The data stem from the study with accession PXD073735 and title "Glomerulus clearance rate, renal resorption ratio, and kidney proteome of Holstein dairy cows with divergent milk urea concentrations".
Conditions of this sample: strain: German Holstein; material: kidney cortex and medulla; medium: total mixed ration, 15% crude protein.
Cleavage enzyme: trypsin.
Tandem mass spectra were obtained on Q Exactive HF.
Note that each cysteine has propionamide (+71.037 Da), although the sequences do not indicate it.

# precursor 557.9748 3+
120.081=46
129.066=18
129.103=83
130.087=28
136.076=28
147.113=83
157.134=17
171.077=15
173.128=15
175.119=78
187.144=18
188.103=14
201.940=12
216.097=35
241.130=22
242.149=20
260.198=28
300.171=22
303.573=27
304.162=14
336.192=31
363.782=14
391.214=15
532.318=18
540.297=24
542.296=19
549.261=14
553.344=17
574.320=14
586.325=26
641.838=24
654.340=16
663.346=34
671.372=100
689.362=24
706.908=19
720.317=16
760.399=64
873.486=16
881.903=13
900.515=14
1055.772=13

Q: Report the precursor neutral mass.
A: From (m/z − 1.00728) × 3 we get 1670.903 Da.

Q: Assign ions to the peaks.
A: 147.113 = y1+ +K, 574.320 = y5+, 671.372 = y6+ +P, 336.192 = y6++, 542.296 = b5+, 689.362 = b6+ +F, 760.399 = b7+ +A, 873.486 = b8+ +L, 129.103 = y1-H2O+, 130.087 = y1-NH3+, 654.340 = y6-NH3+, 391.214 = y7-H2O++, 120.081 = b2-H2O++

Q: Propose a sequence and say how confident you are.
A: KQEVGFALQPGLQEK - confident

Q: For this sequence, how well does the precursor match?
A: Computed m/z 557.9737, giving +2.0 ppm error.

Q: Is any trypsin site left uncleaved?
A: Yes, 1; the enzyme did not cut after K1.